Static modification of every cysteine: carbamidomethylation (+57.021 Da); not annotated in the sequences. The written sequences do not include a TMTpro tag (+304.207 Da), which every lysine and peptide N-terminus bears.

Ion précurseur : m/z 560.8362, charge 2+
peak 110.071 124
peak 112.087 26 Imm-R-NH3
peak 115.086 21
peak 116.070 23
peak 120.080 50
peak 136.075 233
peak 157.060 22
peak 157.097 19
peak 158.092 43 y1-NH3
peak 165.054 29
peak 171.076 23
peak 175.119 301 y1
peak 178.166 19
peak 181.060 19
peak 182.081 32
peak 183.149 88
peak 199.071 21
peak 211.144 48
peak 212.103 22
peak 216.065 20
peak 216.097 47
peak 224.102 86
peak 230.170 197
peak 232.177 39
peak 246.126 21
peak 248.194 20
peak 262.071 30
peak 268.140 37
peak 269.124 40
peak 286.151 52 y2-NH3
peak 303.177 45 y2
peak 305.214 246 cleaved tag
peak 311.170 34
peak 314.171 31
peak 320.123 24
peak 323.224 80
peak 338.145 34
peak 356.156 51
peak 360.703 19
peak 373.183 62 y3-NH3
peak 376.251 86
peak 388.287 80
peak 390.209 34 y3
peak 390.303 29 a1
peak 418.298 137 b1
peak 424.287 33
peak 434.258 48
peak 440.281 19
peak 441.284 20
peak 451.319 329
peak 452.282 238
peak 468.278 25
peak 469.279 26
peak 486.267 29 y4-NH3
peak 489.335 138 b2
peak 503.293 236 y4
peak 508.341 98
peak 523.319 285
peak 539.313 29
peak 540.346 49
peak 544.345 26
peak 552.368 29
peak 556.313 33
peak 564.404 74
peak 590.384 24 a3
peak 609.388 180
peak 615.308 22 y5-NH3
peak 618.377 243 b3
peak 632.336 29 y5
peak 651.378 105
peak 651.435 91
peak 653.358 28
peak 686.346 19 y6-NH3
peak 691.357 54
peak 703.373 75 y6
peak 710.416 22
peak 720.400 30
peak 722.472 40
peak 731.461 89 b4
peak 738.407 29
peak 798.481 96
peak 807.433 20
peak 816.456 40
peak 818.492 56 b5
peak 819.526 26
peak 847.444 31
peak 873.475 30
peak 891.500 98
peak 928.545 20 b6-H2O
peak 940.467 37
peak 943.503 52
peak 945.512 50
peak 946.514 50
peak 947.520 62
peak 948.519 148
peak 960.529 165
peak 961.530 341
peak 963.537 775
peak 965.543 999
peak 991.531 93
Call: LAELSQR
Chance of being right: 0.99
Molecular formula: C42[13C]7H86N12[15N]2O15; Calculated mass: 1119.6573 Da; Source protein: Microtubule-actin cross-linking factor 1, isoforms 1/2/3/4 (Macf1, Q9QXZ0); Residues: 4157-4163; Measured neutral mass: 1119.658 Da

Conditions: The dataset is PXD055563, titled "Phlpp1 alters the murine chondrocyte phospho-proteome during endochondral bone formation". The sample was prepared from Mus musculus. Conditions of this sample: material: chondrocytes; extract: total protein (unenriched); fraction: 04. Peptides were generated by digestion with trypsin. Spectra from Orbitrap Fusion Lumos.